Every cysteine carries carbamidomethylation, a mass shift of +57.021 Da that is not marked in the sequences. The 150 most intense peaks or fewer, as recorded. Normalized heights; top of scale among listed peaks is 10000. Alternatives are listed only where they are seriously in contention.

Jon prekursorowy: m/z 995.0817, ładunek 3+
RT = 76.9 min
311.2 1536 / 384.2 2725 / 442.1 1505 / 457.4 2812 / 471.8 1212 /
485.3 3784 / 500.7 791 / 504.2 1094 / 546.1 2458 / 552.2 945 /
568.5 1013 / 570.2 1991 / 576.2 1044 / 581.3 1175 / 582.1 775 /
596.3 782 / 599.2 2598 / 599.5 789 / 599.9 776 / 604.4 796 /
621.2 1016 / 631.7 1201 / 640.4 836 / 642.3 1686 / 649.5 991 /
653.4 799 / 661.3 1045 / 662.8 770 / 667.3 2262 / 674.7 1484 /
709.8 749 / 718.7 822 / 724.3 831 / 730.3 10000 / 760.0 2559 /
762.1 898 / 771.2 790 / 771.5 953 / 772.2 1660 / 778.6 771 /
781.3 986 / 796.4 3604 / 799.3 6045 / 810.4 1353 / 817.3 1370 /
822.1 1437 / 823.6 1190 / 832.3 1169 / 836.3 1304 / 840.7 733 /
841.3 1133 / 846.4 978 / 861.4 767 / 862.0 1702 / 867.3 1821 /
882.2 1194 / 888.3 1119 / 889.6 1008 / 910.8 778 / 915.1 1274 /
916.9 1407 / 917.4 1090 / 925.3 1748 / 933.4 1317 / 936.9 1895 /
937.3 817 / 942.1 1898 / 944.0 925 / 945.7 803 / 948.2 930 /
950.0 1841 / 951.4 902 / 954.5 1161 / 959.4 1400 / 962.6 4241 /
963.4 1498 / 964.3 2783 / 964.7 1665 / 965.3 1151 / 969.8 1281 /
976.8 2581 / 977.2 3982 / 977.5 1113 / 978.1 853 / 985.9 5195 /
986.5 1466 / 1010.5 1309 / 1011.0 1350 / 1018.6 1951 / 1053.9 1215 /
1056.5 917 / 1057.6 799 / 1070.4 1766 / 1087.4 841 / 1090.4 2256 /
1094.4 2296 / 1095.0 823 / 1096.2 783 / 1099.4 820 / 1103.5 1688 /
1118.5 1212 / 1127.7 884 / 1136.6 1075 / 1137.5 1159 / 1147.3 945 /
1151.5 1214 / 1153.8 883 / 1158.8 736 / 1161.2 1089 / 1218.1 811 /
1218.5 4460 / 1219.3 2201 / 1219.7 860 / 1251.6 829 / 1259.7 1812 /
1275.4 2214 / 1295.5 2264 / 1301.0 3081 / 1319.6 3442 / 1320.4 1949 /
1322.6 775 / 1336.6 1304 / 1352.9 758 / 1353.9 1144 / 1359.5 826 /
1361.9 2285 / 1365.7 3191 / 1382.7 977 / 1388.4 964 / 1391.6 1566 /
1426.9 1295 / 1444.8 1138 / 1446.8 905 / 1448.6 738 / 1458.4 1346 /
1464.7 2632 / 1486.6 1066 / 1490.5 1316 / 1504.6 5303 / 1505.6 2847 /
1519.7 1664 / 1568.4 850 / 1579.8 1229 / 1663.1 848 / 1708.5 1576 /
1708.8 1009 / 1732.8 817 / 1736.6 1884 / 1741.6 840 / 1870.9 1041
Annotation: b3 = 384.2, y4 = 504.2, b5 or y9^2 = 552.2, b6 = 667.3, y6 = 730.3, b7 = 796.4, y15^2 = 867.3, y18^2 = 1010.5, y20^2 = 1094.4, y9 = 1103.5, b11-H2O or b21-H2O^2 = 1118.5, b21^2 = 1127.7, b11 = 1136.6, y21^2 = 1158.8, y10 = 1218.5, y10 iso1 = 1219.3, y11 = 1275.4, y24^2 = 1301.0, b13 = 1365.7, b14 = 1464.7
Possible sequences:
1. (+27.99)-LNKPADEPAGDNDVDEGDDEEPEKDEL: 80%
Precursor neutral mass: 2982.223 Da

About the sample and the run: Source organism: Prymnesium parvum. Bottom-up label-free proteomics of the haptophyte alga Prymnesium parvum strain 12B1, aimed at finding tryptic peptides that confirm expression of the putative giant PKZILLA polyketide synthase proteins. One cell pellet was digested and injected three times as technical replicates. Digestion: trypsin. Tandem mass spectra were obtained on Orbitrap Fusion by means of CID fragmentation. The fragment scans are low resolution (about ±0.5 m/z).